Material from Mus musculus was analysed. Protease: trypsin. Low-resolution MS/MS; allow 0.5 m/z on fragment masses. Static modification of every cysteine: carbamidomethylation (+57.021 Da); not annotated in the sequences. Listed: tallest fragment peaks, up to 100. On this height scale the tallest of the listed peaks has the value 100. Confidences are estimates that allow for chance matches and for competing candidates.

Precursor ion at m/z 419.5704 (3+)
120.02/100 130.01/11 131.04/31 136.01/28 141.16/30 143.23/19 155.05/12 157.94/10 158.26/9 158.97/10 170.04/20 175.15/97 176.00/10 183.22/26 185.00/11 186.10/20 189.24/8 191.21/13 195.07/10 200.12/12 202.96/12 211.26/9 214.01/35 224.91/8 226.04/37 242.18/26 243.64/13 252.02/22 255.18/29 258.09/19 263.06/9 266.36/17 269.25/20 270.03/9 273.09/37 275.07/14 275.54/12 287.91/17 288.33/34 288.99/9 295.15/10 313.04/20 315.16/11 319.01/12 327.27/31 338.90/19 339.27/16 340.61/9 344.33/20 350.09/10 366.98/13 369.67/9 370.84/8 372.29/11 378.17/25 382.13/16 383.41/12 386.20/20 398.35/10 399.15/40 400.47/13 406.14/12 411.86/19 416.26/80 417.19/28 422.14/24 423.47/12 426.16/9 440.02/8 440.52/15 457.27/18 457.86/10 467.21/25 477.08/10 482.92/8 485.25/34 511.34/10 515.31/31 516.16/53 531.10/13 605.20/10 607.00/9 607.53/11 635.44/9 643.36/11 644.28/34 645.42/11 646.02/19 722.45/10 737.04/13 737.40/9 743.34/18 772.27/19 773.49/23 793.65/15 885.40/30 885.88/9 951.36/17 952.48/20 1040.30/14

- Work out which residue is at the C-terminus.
  Arginine, R.

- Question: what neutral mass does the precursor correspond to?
  1255.689 Da [(m/z − 1.00728) × 3].

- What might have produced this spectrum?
  GTNVLQEVQLR, confident, 99%

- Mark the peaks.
  a2 (131.04); b2 (158.97); y1 (175.15); b3 (273.09); y2 (288.33); y3 (416.26); y3+i (417.19); b5 or b9²⁺ (485.25); y4 (515.31); y5 (644.28); y5+i (645.42); y7 (885.40)

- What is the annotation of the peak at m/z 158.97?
  Peak m/z 158.97 -> b2: the first 2 residues (GT), charge 1+.

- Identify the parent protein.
  Cathepsin G (Ctsg, P28293), residues 155 to 165.

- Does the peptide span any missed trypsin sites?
  No, none.